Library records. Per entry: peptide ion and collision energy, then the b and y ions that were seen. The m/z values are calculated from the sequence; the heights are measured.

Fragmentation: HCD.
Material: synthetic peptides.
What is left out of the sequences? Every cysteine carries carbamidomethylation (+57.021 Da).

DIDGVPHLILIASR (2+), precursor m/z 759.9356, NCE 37
```text
| 175.119 | 120 | "y1"
| 229.118 | 300 | "b2"
| 262.151 | 40 | "y2"
| 333.188 | 90 | "y3"
| 344.145 | 160 | "b3"
| 401.167 | 340 | "b4"
| 446.272 | 100 | "y4"
| 461.795 | 250 | "y8²⁺"
| 500.235 | 20 | "b5"
| 510.322 | 270 | "y9²⁺"
| 559.356 | 200 | "y5"
| 672.440 | 380 | "y6"
| 734.347 | 20 | "b7"
| 785.524 | 440 | "y7"
| 847.431 | 20 | "b8"
| 922.583 | 140 | "y8"
| 1019.636 | 999 | "y9"
| 1118.704 | 20 | "y10"
| 1175.726 | 40 | "y11"
| 1290.753 | 40 | "y12"
```

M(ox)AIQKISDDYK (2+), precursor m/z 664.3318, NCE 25
```text
| 147.113 | 143 | "y1"
| 219.080 | 285 | "b2"
| 310.176 | 999 | "y2"
| 332.164 | 285 | "b3"
| 425.203 | 143 | "y3"
| 627.262 | 285 | "y5"
| 740.346 | 143 | "y6"
| 868.441 | 143 | "y7"
| 996.500 | 285 | "y8"
| 1018.487 | 714 | "b9"
```

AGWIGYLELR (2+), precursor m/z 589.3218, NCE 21
```text
| 175.119 | 30 | "y1"
| 288.203 | 50 | "y2"
| 315.145 | 490 | "b3"
| 417.246 | 70 | "y3"
| 428.229 | 220 | "b4"
| 432.253 | 20 | "y7²⁺"
| 485.251 | 70 | "b5"
| 525.293 | 160 | "y8²⁺"
| 530.330 | 120 | "y4"
| 553.803 | 20 | "y9²⁺"
| 648.314 | 50 | "b6"
| 693.393 | 160 | "y5"
| 750.414 | 999 | "y6"
| 761.398 | 30 | "b7"
| 863.499 | 310 | "y7"
| 890.441 | 20 | "b8"
```

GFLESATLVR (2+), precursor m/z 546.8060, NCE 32
```text
| 175.119 | 110 | "y1"
| 205.097 | 390 | "b2"
| 274.187 | 50 | "y2"
| 318.181 | 180 | "b3"
| 387.271 | 60 | "y3"
| 444.761 | 20 | "y8²⁺"
| 447.224 | 30 | "b4"
| 488.319 | 170 | "y4"
| 559.356 | 220 | "y5"
| 646.388 | 999 | "y6"
| 775.431 | 969 | "y7"
| 888.515 | 370 | "y8"
```

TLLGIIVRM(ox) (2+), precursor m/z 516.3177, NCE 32
```text
| 166.053 | 50 | "y1"
| 215.139 | 799 | "b2"
| 322.154 | 60 | "y2"
| 324.199 | 20 | "y5²⁺"
| 328.223 | 70 | "b3"
| 385.245 | 110 | "b4"
| 409.252 | 30 | "y7²⁺"
| 421.223 | 220 | "y3"
| 498.329 | 30 | "b5"
| 534.307 | 500 | "y4"
| 647.391 | 150 | "y5"
| 704.412 | 999 | "y6"
| 817.496 | 779 | "y7"
| 866.582 | 30 | "b8"
| 930.581 | 10 | "y8"
```